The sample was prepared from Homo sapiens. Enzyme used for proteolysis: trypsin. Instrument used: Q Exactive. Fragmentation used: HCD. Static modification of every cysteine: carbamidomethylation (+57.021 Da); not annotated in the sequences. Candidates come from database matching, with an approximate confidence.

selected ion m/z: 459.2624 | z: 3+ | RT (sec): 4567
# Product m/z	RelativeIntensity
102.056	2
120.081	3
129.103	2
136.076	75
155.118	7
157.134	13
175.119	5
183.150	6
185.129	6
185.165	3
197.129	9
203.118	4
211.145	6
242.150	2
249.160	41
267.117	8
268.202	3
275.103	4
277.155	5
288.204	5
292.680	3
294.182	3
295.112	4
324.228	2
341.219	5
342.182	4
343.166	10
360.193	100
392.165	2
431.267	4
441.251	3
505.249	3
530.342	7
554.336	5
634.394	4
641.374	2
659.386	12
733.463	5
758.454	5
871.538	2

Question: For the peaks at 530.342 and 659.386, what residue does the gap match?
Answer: Between the peaks lies a gap of 129.044, matching glutamate (E), for which the residue mass is 129.043.

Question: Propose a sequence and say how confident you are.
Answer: M[Oxidation]FPLLVEK[GG]LR
Assignment confidence: 99%

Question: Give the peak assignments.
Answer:
| m/z | ion |
|---|---|
| 659.386 | y4 |
| 267.117 | a2 |
| 530.342 | y3 |
| 758.454 | y5 |
| 175.119 | y1 |
| 288.204 | y2 |
| 554.336 | b5-CH4SO |
| 295.112 | b2 |
| 505.249 | b4 |
| 120.081 | imm. F |
| 441.251 | b4-CH4SO |
| 871.538 | y6 |
| 641.374 | y4-H2O |
| 102.056 | imm. E |
| 392.165 | b3 |